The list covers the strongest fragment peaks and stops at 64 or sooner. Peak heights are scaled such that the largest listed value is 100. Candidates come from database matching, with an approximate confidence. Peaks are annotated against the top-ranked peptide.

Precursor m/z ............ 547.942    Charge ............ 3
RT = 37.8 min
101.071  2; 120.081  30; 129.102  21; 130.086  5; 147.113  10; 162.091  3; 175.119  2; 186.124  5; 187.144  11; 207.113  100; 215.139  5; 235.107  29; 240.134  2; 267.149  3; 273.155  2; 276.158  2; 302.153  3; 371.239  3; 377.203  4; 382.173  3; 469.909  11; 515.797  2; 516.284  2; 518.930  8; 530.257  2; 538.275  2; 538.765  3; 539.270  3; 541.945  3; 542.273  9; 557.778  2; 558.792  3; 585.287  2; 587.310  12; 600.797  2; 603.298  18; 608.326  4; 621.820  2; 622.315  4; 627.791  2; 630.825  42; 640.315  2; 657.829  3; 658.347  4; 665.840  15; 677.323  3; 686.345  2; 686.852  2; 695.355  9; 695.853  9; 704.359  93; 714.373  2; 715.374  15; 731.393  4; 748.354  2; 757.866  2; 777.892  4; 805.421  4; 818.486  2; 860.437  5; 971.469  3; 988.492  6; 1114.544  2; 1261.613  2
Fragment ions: imm Q at 101.071 | imm F at 120.081 | y1-H2O at 129.102 | y1-NH3 at 130.086 | y1 at 147.113 | GK internal at 186.124 | a2 at 207.113 | b2 at 235.107 | SGK internal at 273.155 | y2 at 276.158 | y5²⁺ at 302.153 | y3 at 377.203 | b3 at 382.173 | y12³⁺ at 469.909 | y13³⁺ at 518.930 | y5-H2O at 585.287 | y10²⁺ at 587.310 | y5 at 603.298 | y11-H2O²⁺ at 621.820 | y11-NH3²⁺ at 622.315 | y11²⁺ at 630.825 | y12-H2O²⁺ at 695.355 | y12-NH3²⁺ at 695.853 | y12²⁺ at 704.359 | y6-NH3 at 714.373 | y6 at 731.393 | b13²⁺ at 748.354 | y13²⁺ at 777.892 | y7 at 860.437 | y8-NH3 at 971.469 | y8 at 988.492
Best match: SFFSGKQEKPETEK
Match confidence: secure
Molecular formula: C73H112N18O25; Theoretical neutral mass: 1640.8046 Da; Intensity explained: 78%; Backbone bonds with an ion: 11 of 13; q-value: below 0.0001; Order not shown by the fragments: G5-K6, P10-E11

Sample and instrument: The digesting enzyme was trypsin. Acquisition details: instrument Orbitrap Exploris 480, fragmentation HCD.